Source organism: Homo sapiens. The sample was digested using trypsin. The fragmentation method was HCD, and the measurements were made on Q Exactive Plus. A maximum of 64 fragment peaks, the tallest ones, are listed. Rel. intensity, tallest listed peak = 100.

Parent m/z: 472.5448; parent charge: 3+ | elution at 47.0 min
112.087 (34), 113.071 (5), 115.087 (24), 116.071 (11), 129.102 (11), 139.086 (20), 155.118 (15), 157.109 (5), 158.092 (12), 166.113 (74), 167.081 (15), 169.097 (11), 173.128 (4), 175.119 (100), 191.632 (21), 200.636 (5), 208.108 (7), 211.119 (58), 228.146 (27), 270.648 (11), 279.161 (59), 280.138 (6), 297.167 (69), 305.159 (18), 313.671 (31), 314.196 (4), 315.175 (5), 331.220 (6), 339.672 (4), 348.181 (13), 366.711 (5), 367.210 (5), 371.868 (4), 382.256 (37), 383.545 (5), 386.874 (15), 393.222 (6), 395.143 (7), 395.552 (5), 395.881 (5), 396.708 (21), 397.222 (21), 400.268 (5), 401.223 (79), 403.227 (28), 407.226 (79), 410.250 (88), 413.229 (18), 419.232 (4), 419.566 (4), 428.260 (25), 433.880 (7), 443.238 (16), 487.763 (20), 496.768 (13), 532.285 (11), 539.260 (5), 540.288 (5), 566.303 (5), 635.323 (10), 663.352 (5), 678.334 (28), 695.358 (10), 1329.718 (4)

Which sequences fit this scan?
{"ARS[+79.9663]LPSS[+79.9663]PERR": "probable, 85%", "ARSLPS[+79.9663]S[+79.9663]PERR": "unlikely, 15%"}

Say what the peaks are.
* 175.119 = y(1) +R
* 331.220 = y(2) +R
* 166.113 = y(2) 2+
* 279.161 = y(4) 2+ +PE
* 228.146 = b(2) +AR
* 395.143 = b(3) +S[+79.9663]
* 157.109 = y(1)-H2O
* 158.092 = y(1)-NH3
* 314.196 = y(2)-NH3
* 443.238 = y(3)-NH3
* 540.288 = y(4)-NH3
* 270.648 = y(4)-NH3 2+
* 313.671 = y(5)-H3PO4 2+
* 211.119 = b(2)-NH3
* 297.167 = b(3)-H3PO4
* 410.250 = b(4)-H3PO4
* 112.087 = imm R-NH3

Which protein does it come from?
Protein phosphatase 1 regulatory subunit 3D (PPP1R3D, O95685), residues 72 to 82.

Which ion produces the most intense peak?
What appears at m/z 175.119 is y(1), namely the last residue (R), charge 1+.

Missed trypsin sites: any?
Yes: after R2 and R10 (2 in all).